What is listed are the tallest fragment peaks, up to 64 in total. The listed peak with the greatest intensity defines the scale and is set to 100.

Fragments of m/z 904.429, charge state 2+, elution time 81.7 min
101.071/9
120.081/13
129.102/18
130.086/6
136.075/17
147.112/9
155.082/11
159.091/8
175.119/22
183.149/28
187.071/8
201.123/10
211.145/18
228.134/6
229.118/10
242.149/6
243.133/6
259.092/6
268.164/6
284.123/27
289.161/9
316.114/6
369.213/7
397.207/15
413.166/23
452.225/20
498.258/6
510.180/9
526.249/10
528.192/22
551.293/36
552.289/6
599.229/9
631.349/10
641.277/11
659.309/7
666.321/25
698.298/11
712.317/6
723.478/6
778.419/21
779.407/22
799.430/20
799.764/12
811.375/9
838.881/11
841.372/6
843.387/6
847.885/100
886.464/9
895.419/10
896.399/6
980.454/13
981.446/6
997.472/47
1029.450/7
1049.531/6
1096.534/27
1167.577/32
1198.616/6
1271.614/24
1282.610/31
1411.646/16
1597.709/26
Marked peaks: 175.119 -> y1 +R, 289.161 -> y2 +N, 452.225 -> y3 +Y, 551.293 -> y4 +V, 666.321 -> y5 +D, 779.407 -> y6 +I, 997.472 -> y7 +W[Dioxidation], 1096.534 -> y8 +V, 1167.577 -> y9 +A, 1282.610 -> y10 +D, 1411.646 -> y11 +E, 1597.709 -> y13 +GE, 847.885 -> y14^2+ +P, 211.145 -> b2 +LP, 268.164 -> b3 +G, 397.207 -> b4 +E, 526.249 -> b5 +E, 641.277 -> b6 +D, 712.317 -> b7 +A, 811.375 -> b8 +V, 1029.450 -> b9 +W[Dioxidation], 980.454 -> y7-NH3, 838.881 -> y14-H2O^2+, 183.149 -> a2, 369.213 -> a4, 498.258 -> a5, 895.419 -> prec-H2O^2+, 155.082 -> internal-PG, 187.071 -> internal-GE, 201.123 -> internal-ID-CO, 229.118 -> internal-ID, 259.092 -> internal-EE, 284.123 -> internal-PGE, 316.114 -> internal-GEE, 413.166 -> internal-PGEE, 528.192 -> internal-PGEED, 599.229 -> internal-PGEEDA, 136.075 -> Y immonium, 159.091 -> W immonium
Interpretation: LPGEEDAVW[Dioxidation]IDVYNR
Chance of being right: 90%
Other possibilities: none found
Mods: dioxidation on W9; Calculated mass: 1806.8424 Da; Protein: ATP-dependent Clp protease proteolytic subunit (clpP, P12208); Protein positions: 12-26

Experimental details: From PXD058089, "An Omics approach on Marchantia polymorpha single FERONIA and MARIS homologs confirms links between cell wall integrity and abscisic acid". Sample: Marchantia polymorpha. The sample: run type: fraction series; material: thallus with rhizoids; pooled conditions: Tak-1, Tak-2, Mpfer-1, Mpmri-1; extract: strong cation exchange fractionation; fraction: SCX fraction 7. The peptides come from proteins digested with trypsin. Peptides were fragmented with HCD and the spectra were recorded on Q Exactive Plus.